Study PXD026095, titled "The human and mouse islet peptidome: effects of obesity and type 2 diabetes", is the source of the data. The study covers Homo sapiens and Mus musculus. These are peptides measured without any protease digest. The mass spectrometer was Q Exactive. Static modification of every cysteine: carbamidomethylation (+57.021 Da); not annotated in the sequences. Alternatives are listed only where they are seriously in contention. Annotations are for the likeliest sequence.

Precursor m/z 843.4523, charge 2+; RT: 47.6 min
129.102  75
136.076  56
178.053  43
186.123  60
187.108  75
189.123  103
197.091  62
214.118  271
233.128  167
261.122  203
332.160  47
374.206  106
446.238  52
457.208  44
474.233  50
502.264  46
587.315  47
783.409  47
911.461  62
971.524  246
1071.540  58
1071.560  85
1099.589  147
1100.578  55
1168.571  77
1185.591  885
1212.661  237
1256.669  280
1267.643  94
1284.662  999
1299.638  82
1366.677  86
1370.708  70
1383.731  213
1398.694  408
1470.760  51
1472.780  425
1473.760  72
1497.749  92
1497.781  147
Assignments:
mz,ion
189.12,y2
971.52,y9
1099.59,y10
1212.66,y11
1472.78,y13
214.12,b2
474.23,b4
587.32,b5
1284.66,b11
1398.69,b12
1497.78,b13
197.09,b2-17
457.21,b4-17
1267.64,b11-17
186.12,a2
446.24,a4
1256.67,a11
1370.71,a12
233.13,internal PY-28
261.12,internal PY
374.21,internal PYL
502.26,internal PYLQ
136.08,imm Y
Sequence: VNPYLQGQRLDNVVA (99%)
PTMs: none
Calculated mass: 1684.8897 Da
Share of listed intensity explained: 67%
Backbone bonds with an ion: 7 of 14
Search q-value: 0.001
Protein match: Neuroendocrine protein 7B2 (SCG5, P05408)
Position in protein: 183-197
Taxon: Homo sapiens
Observed mass: 1684.890 Da
Residues the ladder does not order: V1-N2, P3-Y4, G7-D11, V14-A15